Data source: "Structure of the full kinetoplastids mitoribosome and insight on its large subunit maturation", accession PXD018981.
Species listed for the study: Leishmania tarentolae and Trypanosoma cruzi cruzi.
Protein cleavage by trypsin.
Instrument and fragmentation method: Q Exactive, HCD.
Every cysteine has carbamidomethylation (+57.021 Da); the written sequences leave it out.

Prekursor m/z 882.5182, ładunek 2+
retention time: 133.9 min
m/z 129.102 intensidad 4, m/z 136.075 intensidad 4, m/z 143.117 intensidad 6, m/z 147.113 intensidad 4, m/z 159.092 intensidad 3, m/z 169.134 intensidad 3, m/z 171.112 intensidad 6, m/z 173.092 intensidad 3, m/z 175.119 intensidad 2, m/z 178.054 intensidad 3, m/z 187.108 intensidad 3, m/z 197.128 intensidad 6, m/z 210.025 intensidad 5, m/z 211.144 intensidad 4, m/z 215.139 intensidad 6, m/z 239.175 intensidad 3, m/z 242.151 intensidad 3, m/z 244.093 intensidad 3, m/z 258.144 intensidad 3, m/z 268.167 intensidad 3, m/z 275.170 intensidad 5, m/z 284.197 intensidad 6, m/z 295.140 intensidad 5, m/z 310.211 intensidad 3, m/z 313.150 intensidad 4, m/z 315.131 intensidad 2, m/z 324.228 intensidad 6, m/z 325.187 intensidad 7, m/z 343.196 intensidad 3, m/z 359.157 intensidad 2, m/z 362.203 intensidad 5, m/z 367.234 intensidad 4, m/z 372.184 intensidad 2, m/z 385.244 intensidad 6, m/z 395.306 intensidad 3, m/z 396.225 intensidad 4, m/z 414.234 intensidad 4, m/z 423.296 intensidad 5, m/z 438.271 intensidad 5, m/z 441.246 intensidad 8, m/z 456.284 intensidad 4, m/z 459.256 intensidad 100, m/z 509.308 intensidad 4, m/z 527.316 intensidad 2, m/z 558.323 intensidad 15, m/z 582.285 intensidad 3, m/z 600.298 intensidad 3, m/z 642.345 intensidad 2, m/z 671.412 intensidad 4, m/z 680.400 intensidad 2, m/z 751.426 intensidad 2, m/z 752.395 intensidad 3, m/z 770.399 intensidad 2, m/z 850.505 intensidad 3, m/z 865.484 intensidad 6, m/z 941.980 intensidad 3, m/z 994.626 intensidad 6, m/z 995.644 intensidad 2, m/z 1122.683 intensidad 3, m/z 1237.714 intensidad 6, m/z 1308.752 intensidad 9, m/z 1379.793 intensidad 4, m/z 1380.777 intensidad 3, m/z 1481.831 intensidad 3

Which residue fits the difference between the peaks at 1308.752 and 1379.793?
Spacing 71.041 -> alanine (A), residue mass 71.037.

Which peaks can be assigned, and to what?
y1+ at 147.11, y2+ at 275.17, y3+ at 362.20, y4+ at 459.26, y5+ at 558.32, y6+ at 671.41, y9+ at 994.63, y10+ at 1122.68, y11+ at 1237.71, y12+ at 1308.75, y13+ at 1379.79, b2+ at 171.11, b3+ at 284.20, b4+ at 385.24, b5+ at 456.28, b6+ at 527.32, b7+ at 642.35, b8+ at 770.40, y1-H2O+ at 129.10, y2-NH3+ at 258.14, y4-H2O+ at 441.25, b4-H2O+ at 367.23, b5-H2O+ at 438.27, b6-H2O+ at 509.31, b8-H2O+ at 752.40, b9-H2O+ at 865.48, a2+ at 143.12, int(VP-CO) at 169.13, int(TA) at 173.09, int(VP) at 197.13, int(LP) at 211.14, int(LT) at 215.14, int(QL) at 242.15, int(DQ) at 244.09, int(PSQ-H2O) at 295.14, int(LVP) at 310.21, int(PSQ) at 313.15, int(ADQ) at 315.13, int(LPL) at 324.23, int(TAAD) at 359.16, int(PLLV) at 423.30

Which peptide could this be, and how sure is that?
GLLTAADQLPLLVPSQK
Match probability: 99%
Competing matches: n/a

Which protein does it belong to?
Pentacotripeptide-repeat region of PRORP domain-containing protein (LtaPh_2017200, A0A640KET7, Leishmania tarentolae), residues 123 to 139.

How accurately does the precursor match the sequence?
m/z calculated: 882.5169. Resulting error: +1.5 ppm.

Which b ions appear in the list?
b2, b3, b4, b5, b6, b7 and b8.

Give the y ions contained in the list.
y1, y2, y3, y4, y5, y6, y9, y10, y11, y12 and y13.